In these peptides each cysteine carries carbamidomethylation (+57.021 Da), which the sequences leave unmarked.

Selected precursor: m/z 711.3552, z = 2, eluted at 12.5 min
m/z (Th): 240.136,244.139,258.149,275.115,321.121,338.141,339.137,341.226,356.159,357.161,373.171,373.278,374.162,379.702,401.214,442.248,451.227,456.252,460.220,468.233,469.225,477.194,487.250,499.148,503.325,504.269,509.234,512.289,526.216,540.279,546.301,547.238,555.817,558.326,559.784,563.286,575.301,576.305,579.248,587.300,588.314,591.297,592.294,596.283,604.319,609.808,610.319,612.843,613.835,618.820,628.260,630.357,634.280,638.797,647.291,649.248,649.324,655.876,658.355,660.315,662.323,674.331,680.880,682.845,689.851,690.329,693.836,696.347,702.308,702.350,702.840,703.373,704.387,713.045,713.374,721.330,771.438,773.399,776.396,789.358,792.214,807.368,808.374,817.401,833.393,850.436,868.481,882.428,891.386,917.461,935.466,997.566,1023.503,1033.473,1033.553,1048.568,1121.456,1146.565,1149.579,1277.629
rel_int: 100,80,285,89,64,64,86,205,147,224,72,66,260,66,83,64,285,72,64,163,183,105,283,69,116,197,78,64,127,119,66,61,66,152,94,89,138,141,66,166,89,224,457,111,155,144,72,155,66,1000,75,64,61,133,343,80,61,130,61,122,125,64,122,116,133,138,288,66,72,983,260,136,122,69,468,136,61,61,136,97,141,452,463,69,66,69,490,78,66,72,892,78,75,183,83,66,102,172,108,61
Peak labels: 504.269 = y4+, 575.301 = y5+ +A, 587.300 = b5+, 1033.473 = b9+, 1146.565 = b10+ +I, 817.401 = y7-H2O+, 638.797 = y11-NH3++, 702.350 = precursor-H2O++, 702.840 = precursor-NH3++
Possible peptides:
- KISEEIM[Oxidation]ADIEK 90%
Monoisotopic mass: 1420.7119 Da
Error: -11.3 ppm
Cleavages seen: 5 of 11
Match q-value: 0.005
Observed mass: 1420.696 Da
Order not shown by the fragments: K1-E5, I6-M7, E11-K12

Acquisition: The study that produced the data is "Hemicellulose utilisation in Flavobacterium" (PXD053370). The sample material stems from Flavobacterium sp. F52. Sample conditions: material: whole cells; medium: minimal A medium with glucose. The protease here was trypsin. Measured on Orbitrap Fusion.